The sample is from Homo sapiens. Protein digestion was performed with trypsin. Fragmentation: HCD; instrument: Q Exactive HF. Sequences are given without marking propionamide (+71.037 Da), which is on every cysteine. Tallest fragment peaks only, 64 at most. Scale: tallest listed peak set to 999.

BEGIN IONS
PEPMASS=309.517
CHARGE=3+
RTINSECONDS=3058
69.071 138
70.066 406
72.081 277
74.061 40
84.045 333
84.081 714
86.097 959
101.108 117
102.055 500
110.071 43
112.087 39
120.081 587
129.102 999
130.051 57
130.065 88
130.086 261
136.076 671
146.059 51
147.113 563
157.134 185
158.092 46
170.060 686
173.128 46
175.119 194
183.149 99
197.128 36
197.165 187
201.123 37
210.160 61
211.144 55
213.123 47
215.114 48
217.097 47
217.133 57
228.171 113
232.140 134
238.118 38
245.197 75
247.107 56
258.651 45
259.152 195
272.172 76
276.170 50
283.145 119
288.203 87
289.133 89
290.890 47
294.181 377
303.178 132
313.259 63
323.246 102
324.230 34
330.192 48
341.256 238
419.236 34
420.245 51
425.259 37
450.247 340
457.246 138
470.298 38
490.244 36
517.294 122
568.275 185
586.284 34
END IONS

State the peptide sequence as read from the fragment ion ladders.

Since the precursor at m/z 309.517 has charge 3+, its neutral mass is 925.529 Da.

The y-ion series, read from the C-terminus, with a start of 19.018 (water plus a proton):
y1 147.113: +128.095 = K
y2 294.181: +147.068 = F
y3 457.246: +163.065 = Y
y4 586.284: +129.038 = E
From the last y ion to the whole peptide (MH+): 340.25 = an unassigned stretch

Reading the b ions from the N-terminus, with a proton (1.007) as the start:
b2 228.171: +227.164 = tentatively K + V, order unknown
b3 341.256: +113.085 = L/I
b4 470.298: +129.042 = E
From the last b ion to the whole peptide (MH+ - H2O): 438.23 = an unassigned stretch

That gives [227.164]LEYFK; these steps do not settle the rest. Any L could be I.

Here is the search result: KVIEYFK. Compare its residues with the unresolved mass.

KV weighs 227.163, for the gap of 227.164.
Peptide mass: 925.527 Da (calculated).

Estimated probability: 99%
Ions assigned: imm(V) at 72.08, y1++ at 74.06, imm(E-H2O) at 84.05, imm(K-NH3) at 84.08, imm(L/I) at 86.10, a1 at 101.11, imm(E) at 102.06, imm(F) at 120.08, y1-H2O at 129.10, y1-NH3 at 130.09, imm(Y) at 136.08, y1 at 147.11, b2-H2O at 210.16, b2-NH3 at 211.14, b2 at 228.17, y2-H2O at 276.17, y2 at 294.18, a3 at 313.26, b3-H2O at 323.25, b3-NH3 at 324.23, b3 at 341.26, y3 at 457.25, b4 at 470.30, y4-H2O at 568.28, y4 at 586.28